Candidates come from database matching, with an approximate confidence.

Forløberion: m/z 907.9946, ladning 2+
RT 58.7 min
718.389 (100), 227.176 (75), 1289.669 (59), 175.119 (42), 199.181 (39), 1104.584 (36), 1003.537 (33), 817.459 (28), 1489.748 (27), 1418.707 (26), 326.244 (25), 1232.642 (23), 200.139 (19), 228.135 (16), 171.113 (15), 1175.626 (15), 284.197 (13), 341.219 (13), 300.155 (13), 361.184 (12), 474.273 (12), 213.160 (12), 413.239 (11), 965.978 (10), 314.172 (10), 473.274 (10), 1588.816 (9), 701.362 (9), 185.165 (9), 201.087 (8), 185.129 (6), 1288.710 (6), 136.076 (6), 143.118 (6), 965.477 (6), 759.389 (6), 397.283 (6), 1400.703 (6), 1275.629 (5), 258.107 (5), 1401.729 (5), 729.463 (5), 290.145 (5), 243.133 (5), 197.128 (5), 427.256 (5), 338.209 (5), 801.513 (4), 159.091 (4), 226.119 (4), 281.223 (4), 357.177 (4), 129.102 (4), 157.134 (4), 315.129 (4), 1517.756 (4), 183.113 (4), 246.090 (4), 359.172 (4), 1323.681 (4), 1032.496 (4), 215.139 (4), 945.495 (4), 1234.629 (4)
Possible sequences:
1. ILVAEGGATWVPFLADR [0.99]
Modified residues: none
Molecular formula: C85H131N21O23
Share of listed intensity explained: 80%
Bond coverage: 14 of 16
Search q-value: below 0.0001
Protein's organism: Frankia alni
Peak identities:
718.389 (100) y6, 227.176 (75) b2, 1289.669 (59) y12, 175.119 (42) y1, 199.181 (39) a2, 1104.584 (36) y9, 1003.537 (33) y8, 817.459 (28) y7, 1489.748 (27) y14, 1418.707 (26) y13, 326.244 (25) b3, 1232.642 (23) y11, 200.139 (19) none, 228.135 (16) none, 171.113 (15) int(VA), 1175.626 (15) y10, 284.197 (13) int(LVA), 341.219 (13) none, 300.155 (13) int(VAE), 361.184 (12) y3, 474.273 (12) y4, 213.160 (12) int(LV), 413.239 (11) int(LVAE), 965.978 (10) none, 314.172 (10) none, 473.274 (10) none, 1588.816 (9) y15, 701.362 (9) y6-17, 185.165 (9) int(LV-28), 201.087 (8) int(AE), 185.129 (6) int(LA), 1288.710 (6) none, 136.076 (6) none, 143.118 (6) int(VA-28), 965.477 (6) none, 759.389 (6) none, 397.283 (6) b4, 1400.703 (6) y13-18, 1275.629 (5) none, 258.107 (5) int(AEG), 1401.729 (5) none, 729.463 (5) none, 290.145 (5) y2, 243.133 (5) none, 197.128 (5) int(VP), 427.256 (5) none, 338.209 (5) none, 801.513 (4) none, 159.091 (4) W immonium, 226.119 (4) none, 281.223 (4) none, 357.177 (4) int(VAEG), 129.102 (4) none, 157.134 (4) int(LA-28), 315.129 (4) int(AEGG), 1517.756 (4) none, 183.113 (4) none, 246.090 (4) none, 359.172 (4) int(ATW), 1323.681 (4) none, 1032.496 (4) none, 215.139 (4) none, 945.495 (4) none, 1234.629 (4) none

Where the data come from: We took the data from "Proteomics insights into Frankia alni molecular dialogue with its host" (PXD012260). Organism of origin: Frankia alni ACN14a. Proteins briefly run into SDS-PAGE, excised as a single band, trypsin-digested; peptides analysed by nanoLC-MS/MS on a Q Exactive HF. The sample: strain: ACN14a. Peptides were generated by digestion with trypsin.